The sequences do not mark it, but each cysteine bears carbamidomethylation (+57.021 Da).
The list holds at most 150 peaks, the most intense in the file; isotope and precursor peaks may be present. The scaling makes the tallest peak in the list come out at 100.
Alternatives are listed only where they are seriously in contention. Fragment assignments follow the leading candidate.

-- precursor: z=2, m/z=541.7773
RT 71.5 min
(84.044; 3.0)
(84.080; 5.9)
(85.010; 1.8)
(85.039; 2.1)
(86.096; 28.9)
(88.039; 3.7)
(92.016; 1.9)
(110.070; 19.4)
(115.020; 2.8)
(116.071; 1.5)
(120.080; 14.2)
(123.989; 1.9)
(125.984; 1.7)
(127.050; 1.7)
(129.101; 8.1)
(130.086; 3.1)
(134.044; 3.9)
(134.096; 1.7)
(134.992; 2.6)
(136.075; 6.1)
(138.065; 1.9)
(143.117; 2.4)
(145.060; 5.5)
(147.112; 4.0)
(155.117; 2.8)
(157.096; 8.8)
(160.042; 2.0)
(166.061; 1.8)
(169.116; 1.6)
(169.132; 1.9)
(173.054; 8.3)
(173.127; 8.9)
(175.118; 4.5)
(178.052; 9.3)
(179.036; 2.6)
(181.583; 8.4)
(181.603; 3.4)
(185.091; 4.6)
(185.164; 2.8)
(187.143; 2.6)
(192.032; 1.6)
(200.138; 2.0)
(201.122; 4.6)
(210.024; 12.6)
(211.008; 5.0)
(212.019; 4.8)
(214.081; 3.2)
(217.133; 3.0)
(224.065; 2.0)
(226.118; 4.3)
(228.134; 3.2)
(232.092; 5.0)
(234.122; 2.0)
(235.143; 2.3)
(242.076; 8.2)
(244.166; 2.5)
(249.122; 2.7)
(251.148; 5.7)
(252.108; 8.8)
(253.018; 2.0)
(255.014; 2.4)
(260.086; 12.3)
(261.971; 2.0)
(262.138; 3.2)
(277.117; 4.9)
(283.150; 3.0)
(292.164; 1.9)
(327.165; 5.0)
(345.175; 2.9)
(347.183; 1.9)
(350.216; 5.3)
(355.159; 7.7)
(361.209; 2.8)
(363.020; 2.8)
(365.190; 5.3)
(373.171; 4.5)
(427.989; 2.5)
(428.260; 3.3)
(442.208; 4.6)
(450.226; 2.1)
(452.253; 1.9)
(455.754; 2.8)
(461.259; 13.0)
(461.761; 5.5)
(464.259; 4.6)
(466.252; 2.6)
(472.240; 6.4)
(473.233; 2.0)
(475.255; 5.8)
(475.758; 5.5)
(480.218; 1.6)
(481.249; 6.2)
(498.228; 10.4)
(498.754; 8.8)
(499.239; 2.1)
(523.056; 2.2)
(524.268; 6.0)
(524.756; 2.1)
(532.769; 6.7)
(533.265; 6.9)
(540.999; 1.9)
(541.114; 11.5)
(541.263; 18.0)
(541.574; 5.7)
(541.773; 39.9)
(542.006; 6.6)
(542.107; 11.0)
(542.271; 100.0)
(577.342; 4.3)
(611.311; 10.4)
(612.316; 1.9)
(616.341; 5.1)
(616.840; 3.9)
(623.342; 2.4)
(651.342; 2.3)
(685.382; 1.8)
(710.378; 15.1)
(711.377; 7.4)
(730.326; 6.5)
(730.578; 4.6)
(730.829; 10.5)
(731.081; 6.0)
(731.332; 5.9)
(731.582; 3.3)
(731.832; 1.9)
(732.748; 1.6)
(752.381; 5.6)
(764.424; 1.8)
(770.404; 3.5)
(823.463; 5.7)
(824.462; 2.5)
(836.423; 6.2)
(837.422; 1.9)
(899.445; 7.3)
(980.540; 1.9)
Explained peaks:
86.10	immonium L/I
88.04	a1
110.07	immonium H
134.04	y1
145.06	a2
173.05	b2
232.09	a3
242.08	b3-H2O
260.09	b3
345.18	a4
347.18	y6-NH3++
350.22	internal VIH
355.16	b4-H2O
365.19	internal IHN
373.17	b4
455.75	y8++
464.26	internal VIHN
466.25	b9-H2O++
472.24	b5
475.26	b9++
475.76	b9++ 13C
480.22	y4-H2O
498.23	y4
532.77	p-H2O++
533.27	p-NH3++
541.77	p++
611.31	y5
612.32	y5 13C
710.38	y6
711.38	y6 13C
823.46	y7
824.46	y7 13C
836.42	b8
837.42	b8 13C
Possible identities:
* DGSIVIHNLD 0.99
Calculated monoisotopic mass: 1081.5404 Da
Explained intensity: 33%
Protein match: Myelin protein P0 (MPZ, P25189)
Species: Homo sapiens
Precursor neutral mass: 1081.540 Da
Peptide ends: one end was not made by the enzyme

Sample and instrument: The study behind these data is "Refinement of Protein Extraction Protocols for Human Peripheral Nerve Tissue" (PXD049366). The specimen is from Homo sapiens. Experimental condition: material: sural nerve tissue, fresh frozen; extract: RIPA buffer then 8 M urea, Bullet Blender; dose: 600 µg tissue. The digestion used trypsin. Spectra from Orbitrap Eclipse, fragmentation method HCD.